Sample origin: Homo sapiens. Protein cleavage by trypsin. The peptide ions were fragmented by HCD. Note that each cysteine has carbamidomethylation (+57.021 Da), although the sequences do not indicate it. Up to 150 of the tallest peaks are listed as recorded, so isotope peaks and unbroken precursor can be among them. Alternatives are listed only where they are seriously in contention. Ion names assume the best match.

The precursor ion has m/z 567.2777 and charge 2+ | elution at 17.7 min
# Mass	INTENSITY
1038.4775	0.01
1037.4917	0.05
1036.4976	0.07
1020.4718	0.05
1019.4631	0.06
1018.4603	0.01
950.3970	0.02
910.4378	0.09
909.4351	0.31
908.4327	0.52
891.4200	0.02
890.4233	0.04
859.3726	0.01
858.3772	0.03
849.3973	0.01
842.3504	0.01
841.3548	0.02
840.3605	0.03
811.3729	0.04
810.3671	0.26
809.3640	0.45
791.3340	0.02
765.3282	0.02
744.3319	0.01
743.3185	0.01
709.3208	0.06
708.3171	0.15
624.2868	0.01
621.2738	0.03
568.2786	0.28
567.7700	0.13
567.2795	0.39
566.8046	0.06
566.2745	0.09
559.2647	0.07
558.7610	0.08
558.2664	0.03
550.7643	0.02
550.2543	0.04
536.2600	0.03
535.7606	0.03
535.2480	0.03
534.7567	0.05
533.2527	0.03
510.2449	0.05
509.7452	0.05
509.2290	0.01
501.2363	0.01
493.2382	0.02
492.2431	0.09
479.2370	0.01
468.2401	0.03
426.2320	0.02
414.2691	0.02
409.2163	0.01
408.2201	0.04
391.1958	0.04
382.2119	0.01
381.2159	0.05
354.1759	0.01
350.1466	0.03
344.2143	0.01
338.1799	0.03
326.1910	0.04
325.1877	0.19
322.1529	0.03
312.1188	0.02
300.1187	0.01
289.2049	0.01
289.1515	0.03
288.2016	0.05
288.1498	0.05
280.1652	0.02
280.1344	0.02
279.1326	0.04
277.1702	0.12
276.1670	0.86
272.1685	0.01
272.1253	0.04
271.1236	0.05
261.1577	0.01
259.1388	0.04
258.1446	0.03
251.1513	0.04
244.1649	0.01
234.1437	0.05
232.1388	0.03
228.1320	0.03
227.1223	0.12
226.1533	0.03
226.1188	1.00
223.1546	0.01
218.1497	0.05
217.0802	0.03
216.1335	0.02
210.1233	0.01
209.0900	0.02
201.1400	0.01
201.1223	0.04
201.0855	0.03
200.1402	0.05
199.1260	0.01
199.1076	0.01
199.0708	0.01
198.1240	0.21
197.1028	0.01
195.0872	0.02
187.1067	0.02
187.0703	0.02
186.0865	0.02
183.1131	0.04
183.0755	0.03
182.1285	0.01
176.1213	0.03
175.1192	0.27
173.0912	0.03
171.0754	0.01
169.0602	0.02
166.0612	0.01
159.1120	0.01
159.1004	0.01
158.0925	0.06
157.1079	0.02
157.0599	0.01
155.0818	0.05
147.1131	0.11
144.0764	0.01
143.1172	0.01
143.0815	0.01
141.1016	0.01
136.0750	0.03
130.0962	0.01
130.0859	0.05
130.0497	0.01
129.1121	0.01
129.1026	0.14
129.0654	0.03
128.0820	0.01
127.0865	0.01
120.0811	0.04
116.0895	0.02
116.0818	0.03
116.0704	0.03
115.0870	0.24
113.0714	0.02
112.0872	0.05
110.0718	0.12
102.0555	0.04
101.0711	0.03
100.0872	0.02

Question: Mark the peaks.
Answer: 101.0711 = imm(Q), 102.0555 = imm(E), 112.0872 = imm(R-NH3), 129.1121 = imm(R), 157.1079 = y1-H2O, 158.0925 = y1-NH3, 175.1192 = y1, 176.1213 = y1 13C, 183.1131 = internal VT-H2O, 198.1240 = a2, 199.0708 = internal SE-H2O, 199.1260 = a2 13C, 201.1223 = internal VT, 209.0900 = b2-NH3, 217.0802 = internal SE, 226.1188 = b2, 227.1223 = b2 13C, 259.1388 = y2-NH3, 276.1670 = y2, 277.1702 = y2 13C, 325.1877 = b3, 326.1910 = b3 13C, 391.1958 = y3, 408.2201 = b4-H2O, 426.2320 = b4, 492.2431 = y4, 509.7452 = y9-H2O++, 510.2449 = y9-H2O++ 13C, 558.2664 = prec-H2O++, 558.7610 = prec-NH3++, 559.2647 = prec-NH3++ 13C, 567.2795 = prec++, 708.3171 = y6, 709.3208 = y6 13C, 809.3640 = y7, 810.3671 = y7 13C, 811.3729 = y7 13C2, 858.3772 = b8, 890.4233 = y8-H2O, 891.4200 = y8-H2O 13C, 908.4327 = y8, 909.4351 = y8 13C, 910.4378 = y8 13C2, 1019.4631 = y9-NH3, 1020.4718 = y9-NH3 13C, 1036.4976 = y9, 1037.4917 = y9 13C

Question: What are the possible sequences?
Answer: PQVTSETDTR
Certainty: high
Next best: -

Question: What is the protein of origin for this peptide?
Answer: RAC-gamma serine/threonine-protein kinase (AKT3, Q9Y243), residues 424 to 433; the same sequence is also encoded elsewhere (other genes: 1).